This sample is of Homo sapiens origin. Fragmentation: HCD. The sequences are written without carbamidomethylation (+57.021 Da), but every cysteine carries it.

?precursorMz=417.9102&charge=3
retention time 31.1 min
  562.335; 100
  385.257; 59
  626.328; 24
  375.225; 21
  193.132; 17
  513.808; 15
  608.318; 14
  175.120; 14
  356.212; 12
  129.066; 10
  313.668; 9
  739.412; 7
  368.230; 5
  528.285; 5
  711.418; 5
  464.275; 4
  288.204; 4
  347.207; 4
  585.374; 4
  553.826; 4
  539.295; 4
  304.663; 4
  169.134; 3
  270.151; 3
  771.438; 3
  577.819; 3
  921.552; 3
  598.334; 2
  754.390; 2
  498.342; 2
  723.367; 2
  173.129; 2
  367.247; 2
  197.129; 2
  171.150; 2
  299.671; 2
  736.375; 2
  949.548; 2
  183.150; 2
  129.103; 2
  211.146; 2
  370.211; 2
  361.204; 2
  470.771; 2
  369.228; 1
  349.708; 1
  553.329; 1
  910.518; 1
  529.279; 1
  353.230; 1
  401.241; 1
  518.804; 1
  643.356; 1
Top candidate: GAPVRGESIPIR [confident]
PTMs: none
Elemental formula: C54H94N18O16
Precursor mass error: -0.6 ppm
Explained intensity: 77%
Cleavages seen: 9 of 11
Protein: Vacuolar protein sorting-associated protein 26B (VPS26B, Q4G0F5)
Location: 236-247
Organism: Homo sapiens
Neutral mass: 1250.709 Da
Matched peaks:
| m/z | ion |
|---|---|
| 129.066 | b2 |
| 169.134 | internal PV-CO |
| 175.120 | y1 |
| 183.150 | internal IP-CO |
| 193.132 | y3(2+) |
| 197.129 | internal PV |
| 211.146 | internal IP |
| 288.204 | y2 |
| 353.230 | internal PVR |
| 367.247 | y3-H2O |
| 368.230 | y3-NH3 |
| 375.225 | y10(3+) |
| 385.257 | y3 |
| 464.275 | y8(2+) |
| 498.342 | y4 |
| 513.808 | y9(2+) |
| 539.295 | internal PVRGE |
| 553.329 | y10-H2O(2+) |
| 553.826 | y10-NH3(2+) |
| 562.335 | y10(2+) |
| 585.374 | y5 |
| 626.328 | internal PVRGES |
| 736.375 | b8-H2O |
| 754.390 | b8 |
| 771.438 | y7 |
| 910.518 | y8-NH3 |